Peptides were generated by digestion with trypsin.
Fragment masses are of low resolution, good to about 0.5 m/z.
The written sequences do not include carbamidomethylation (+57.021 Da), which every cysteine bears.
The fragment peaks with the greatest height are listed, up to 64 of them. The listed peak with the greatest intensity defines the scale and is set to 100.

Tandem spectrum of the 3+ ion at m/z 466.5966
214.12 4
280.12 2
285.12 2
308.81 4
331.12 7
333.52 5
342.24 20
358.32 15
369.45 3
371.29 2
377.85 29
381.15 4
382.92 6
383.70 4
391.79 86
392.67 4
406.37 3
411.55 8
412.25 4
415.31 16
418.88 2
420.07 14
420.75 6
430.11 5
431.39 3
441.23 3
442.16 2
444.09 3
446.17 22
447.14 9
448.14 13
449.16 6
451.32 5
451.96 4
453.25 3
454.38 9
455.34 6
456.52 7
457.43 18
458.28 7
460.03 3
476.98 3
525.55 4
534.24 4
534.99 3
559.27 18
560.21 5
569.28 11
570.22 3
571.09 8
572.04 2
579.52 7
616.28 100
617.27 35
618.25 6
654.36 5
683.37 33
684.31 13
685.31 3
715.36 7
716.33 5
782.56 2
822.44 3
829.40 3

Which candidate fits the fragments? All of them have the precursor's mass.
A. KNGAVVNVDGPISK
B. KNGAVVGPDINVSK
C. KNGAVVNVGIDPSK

KNGAVVNVGIDPSK, choice C. b and y ions that find a matching peak: 15 for A, 9 for B and 20 for C.

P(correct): 0.99
Fragment annotation: 331.12 y3; 446.17 y4; 559.27 y5; 616.28 y6; 715.36 y7; 358.32 y7++; 829.40 y8; 415.31 y8++; 569.28 b6; 683.37 b7; 342.24 b7++; 391.79 b8++; 420.07 b9++; 534.24 b11++; 453.25 b5-NH3; 447.14 y4 13C; 560.21 y5 13C; 570.22 b6 13C; 617.27 y6 13C; 684.31 b7 13C